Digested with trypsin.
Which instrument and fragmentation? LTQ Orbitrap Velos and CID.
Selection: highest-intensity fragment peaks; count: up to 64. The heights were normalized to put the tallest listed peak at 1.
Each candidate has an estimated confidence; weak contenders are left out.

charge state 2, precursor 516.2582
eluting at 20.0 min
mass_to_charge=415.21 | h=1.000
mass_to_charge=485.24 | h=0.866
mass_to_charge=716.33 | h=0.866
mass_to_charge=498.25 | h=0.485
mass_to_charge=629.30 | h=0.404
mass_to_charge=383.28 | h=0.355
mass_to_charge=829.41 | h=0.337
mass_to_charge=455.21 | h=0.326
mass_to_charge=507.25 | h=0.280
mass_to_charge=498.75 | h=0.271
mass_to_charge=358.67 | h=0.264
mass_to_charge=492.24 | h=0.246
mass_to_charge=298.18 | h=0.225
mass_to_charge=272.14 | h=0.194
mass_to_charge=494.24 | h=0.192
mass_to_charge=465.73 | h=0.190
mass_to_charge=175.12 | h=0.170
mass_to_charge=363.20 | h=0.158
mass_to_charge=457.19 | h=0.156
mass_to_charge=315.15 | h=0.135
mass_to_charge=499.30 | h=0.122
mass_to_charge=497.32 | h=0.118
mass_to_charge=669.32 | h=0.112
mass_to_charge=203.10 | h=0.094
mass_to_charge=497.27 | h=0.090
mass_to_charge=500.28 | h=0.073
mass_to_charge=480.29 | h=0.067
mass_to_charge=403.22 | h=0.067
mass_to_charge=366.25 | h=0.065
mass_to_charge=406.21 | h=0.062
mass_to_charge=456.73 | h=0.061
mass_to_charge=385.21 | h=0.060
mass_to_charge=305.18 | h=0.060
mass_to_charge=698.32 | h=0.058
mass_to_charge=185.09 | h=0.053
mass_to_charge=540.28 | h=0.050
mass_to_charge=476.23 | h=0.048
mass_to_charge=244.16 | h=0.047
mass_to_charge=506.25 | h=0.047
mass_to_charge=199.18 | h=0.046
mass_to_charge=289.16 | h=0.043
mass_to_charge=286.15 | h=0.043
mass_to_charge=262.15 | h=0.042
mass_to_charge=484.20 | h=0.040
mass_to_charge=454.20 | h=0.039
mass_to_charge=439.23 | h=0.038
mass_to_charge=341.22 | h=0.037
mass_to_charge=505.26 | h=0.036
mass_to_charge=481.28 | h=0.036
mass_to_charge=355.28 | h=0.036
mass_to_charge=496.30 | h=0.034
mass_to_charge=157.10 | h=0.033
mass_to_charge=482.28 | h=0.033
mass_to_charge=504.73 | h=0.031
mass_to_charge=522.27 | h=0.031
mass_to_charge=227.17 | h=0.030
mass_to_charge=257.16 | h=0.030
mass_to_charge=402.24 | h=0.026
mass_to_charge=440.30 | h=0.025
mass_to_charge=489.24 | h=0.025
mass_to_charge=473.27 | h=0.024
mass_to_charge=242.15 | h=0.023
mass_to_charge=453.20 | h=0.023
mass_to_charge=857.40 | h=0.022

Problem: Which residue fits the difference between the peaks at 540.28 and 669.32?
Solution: Between the peaks lies a gap of 129.04, matching glutamate (E), for which the residue mass is 129.04.

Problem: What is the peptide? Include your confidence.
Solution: TTISHETSR, probability 0.99

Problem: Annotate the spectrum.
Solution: 175.12 [y1+]; 262.15 [y2+]; 363.20 [y3+]; 492.24 [y4+]; 629.30 [y5+]; 315.15 [y5++]; 716.33 [y6+]; 358.67 [y6++]; 829.41 [y7+]; 415.21 [y7++]; 465.73 [y8++]; 203.10 [b2+]; 403.22 [b4+]; 540.28 [b5+]; 669.32 [b6+]; 857.40 [b8+]; 698.32 [y6-H2O+]; 406.21 [y7-H2O++]; 456.73 [y8-H2O++]; 185.09 [b2-H2O+]; 298.18 [b3-H2O+]; 522.27 [b5-H2O+]; 507.25 [precursor-H2O++]; 439.23 [internal-TISH]

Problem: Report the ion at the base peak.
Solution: The peak at m/z 415.21 is y7++: the last 7 residues (ISHETSR), charge 2+.

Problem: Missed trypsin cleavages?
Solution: None were missed.

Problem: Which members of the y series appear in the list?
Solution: y1, y2, y3, y4, y5, y6, y7 and y8.

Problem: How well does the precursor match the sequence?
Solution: The theoretical m/z is 516.2594, which gives an error of -2.4 ppm.